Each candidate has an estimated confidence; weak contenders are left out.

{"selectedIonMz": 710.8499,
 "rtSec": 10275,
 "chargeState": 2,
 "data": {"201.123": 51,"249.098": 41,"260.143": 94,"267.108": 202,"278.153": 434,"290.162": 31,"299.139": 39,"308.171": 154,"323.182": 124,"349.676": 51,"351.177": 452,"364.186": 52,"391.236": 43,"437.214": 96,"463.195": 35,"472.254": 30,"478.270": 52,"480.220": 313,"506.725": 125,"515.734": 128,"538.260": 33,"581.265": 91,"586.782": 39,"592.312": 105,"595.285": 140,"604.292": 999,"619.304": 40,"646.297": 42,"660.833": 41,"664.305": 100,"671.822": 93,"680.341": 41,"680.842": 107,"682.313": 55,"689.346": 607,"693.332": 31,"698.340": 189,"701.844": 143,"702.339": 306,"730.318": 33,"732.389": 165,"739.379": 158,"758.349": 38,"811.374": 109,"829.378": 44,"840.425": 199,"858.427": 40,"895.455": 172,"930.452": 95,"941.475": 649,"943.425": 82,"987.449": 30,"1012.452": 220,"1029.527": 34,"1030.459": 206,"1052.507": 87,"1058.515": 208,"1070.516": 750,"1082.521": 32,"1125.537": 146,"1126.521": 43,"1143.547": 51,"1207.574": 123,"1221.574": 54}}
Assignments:
internal SI: 201.123
internal HE-H2O: 249.098
y2-H2O: 260.143
internal HE: 267.108
y2: 278.153
a3: 323.182
b3: 351.177
y3: 391.236
y4: 478.270
b4: 480.220
b9-H2O²⁺: 506.725
b9²⁺: 515.734
b5: 581.265
y5: 592.312
y10-H2O²⁺: 595.285
y10²⁺: 604.292
y11²⁺: 660.833
b6-H2O: 664.305
b6: 682.313
precursor-H2O²⁺: 701.844
precursor-NH3²⁺: 702.339
y6: 739.379
b7-H2O: 811.374
b7: 829.378
y7: 840.425
y8: 941.475
b8: 943.425
b9-H2O: 1012.452
b9: 1030.459
y9-H2O: 1052.507
y9: 1070.516
b10-H2O: 1125.537
b10-NH3: 1126.521
b10: 1143.547
y10: 1207.574
Match: [+43.0058]-GIHETTFNSIMK
Reliability: secure, 99%
Other contenders: none close
Elemental formula: C61H97N17O20S | Monoisotopic mass: 1419.6816 Da | Precursor mass error: +2.5 ppm | Matched intensity: 73% | Bond coverage: 10 of 11 | Measured neutral mass: 1419.685 Da

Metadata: The sample was prepared from Homo sapiens. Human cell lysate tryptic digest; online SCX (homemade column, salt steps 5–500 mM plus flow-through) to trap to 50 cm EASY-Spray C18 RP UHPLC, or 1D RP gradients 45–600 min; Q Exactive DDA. Sample details: material: cell lysate tryptic digest; method: 1D RP UHPLC-MS/MS, 480 min gradient. Fragmentation: HCD.